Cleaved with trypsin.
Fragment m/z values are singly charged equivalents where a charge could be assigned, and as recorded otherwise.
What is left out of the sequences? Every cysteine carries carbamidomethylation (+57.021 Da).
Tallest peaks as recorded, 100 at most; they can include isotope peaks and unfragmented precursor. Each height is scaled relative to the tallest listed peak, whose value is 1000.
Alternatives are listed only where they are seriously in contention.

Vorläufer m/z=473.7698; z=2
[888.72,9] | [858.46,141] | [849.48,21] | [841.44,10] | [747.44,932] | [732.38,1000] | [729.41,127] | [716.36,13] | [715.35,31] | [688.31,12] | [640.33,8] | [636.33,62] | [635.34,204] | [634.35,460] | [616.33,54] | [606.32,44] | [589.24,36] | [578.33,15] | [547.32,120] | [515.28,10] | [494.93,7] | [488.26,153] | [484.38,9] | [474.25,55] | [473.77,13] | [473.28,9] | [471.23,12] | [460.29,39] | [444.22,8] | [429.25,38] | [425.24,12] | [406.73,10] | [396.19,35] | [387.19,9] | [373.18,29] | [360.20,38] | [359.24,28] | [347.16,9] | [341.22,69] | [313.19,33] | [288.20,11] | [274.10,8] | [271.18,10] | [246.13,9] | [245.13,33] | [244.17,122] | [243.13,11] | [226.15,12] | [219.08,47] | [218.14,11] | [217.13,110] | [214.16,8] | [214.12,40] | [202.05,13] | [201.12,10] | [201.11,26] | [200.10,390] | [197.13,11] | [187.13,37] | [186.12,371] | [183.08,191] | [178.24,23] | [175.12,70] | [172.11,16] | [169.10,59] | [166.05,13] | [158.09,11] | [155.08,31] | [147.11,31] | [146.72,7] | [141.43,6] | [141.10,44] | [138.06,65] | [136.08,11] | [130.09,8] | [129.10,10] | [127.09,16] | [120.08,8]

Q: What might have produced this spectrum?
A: AQLSSTALR
Assignment confidence: high

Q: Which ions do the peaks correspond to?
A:
y1-17 158.09
a2 172.11
y1 175.12
b2-17 183.08
b2 200.10
b2 iso1 201.11
internal LS 201.12
y2-17 271.18
y2 288.20
b3 313.19
y3 359.24
y8-18^2 429.25
y4 460.29
p^2 473.77
y5 547.32
y6 634.35
y7 747.44
y8-17 858.46

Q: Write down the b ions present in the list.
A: b2 and b3.

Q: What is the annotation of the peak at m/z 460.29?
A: The peak at m/z 460.29 is y4: the last 4 residues (TALR), charge 1+.